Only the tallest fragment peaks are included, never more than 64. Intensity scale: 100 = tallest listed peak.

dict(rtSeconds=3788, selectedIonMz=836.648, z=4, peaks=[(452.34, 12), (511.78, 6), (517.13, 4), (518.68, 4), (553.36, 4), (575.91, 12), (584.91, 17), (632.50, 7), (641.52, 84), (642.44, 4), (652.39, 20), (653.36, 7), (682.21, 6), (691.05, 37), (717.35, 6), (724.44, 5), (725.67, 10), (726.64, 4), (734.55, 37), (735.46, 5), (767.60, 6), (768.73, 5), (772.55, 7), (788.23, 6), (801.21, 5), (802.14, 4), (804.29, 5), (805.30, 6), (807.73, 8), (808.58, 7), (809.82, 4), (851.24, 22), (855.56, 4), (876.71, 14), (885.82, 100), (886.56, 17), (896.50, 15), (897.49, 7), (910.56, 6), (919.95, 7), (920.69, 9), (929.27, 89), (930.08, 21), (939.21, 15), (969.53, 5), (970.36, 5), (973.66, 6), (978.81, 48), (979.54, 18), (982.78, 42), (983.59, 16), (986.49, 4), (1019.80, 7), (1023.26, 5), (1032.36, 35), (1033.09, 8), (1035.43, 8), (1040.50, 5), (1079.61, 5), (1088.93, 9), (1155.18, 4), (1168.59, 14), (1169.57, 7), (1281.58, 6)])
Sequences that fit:
- [iTRAQ8plex]-M[Oxidation]TVDESGQLVSC[Carbamidomethyl]SM[Dioxidation]DDTVRYTNLTLR 85%
- none of these 15%
Elemental formula: C129[13C]7H227N38[15N]O52S3
Share of listed intensity explained: 35%
Bond coverage: 9 of 25
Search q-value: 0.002
Source protein: WD repeat-containing protein 1 (Wdr1, Q5RKI0)
Observed mass: 3342.563 Da
Order taken from the database: D4-E5, S6-G7, C12-R26
Annotation: 452.34 [b1]; 553.36 [b2]; 584.91 [b8++]; 641.52 [b9++]; 652.39 [b3]; 653.36 [b3 13C]; 691.05 [b10++]; 896.50 [b5]; 897.49 [b5 13C]; 939.21 [y15++]; 982.78 [y16++]; 1032.36 [y17++]; 1040.50 [b7]; 1088.93 [y18++]; 1168.59 [b8]; 1169.57 [b8 13C]

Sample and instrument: The sample is from Rattus rattus. Experimental condition: material: INS-1E insulinoma cells; strain: INS-1E. The proteins had been digested by trypsin. Fragment spectra were generated by CID and measured on LTQ Orbitrap Velos. Low-resolution MS/MS; allow 0.5 m/z on fragment masses.